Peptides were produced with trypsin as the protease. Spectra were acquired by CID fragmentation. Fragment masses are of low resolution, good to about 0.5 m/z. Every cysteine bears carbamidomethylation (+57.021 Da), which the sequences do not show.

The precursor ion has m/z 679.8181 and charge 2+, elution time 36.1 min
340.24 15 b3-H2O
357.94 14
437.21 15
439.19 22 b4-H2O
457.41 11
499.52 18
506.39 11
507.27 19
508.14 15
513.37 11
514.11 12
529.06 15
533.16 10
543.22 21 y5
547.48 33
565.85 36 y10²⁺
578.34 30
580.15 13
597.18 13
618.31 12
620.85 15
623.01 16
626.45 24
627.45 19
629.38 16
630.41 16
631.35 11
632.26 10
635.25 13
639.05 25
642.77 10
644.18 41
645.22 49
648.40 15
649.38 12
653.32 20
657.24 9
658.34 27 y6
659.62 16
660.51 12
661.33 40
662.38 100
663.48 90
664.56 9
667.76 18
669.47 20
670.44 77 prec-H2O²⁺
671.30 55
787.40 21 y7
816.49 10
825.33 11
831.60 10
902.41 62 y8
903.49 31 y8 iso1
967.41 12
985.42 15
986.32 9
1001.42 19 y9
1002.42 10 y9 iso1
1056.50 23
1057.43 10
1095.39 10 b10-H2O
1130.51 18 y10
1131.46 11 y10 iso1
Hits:
1. EVEVDEDPAEVK: near certain, 99%
Chemical formula: C57H91N13O25 | Theoretical neutral mass: 1357.6249 Da | Error: -2.4 ppm | Explained intensity: 27% | Bond coverage: 6 of 11 | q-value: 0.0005 | Neutral mass: 1357.622 Da | Order taken from the database: E1-V2, P8-K12